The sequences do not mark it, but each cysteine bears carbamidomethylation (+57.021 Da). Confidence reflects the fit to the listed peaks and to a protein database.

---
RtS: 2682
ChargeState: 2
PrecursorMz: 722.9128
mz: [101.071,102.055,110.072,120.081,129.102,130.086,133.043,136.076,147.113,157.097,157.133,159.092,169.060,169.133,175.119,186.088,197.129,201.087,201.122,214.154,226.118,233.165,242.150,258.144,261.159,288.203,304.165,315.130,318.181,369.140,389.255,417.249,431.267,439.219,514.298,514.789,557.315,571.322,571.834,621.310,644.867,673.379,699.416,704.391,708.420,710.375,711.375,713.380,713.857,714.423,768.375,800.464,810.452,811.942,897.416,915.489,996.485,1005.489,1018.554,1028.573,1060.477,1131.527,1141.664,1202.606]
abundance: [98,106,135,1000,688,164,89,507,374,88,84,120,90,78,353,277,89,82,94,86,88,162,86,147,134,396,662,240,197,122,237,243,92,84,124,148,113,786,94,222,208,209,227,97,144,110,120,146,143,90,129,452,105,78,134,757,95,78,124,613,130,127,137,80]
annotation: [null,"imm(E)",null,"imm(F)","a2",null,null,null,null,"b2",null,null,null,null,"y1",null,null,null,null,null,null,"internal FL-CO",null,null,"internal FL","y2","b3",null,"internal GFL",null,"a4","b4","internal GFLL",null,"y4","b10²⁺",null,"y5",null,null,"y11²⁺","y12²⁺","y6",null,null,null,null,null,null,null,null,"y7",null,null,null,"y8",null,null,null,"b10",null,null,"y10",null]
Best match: VGFLLDTKGPEIR 99%
PTMs: none; Matched intensity: 59%; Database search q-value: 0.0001; Observed mass: 1443.811 Da
Further peaks fit a co-eluting peptide: ANEAYEFPMM(+15.99)VK/2 at m/z 723.33, with 147.113 is y1, 186.088 is b2, 315.130 is b3, 621.310 is y5, 768.375 is y6, 897.416 is y7, 1060.477 is y8, 1131.527 is y9

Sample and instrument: The peptides result from digestion with trypsin.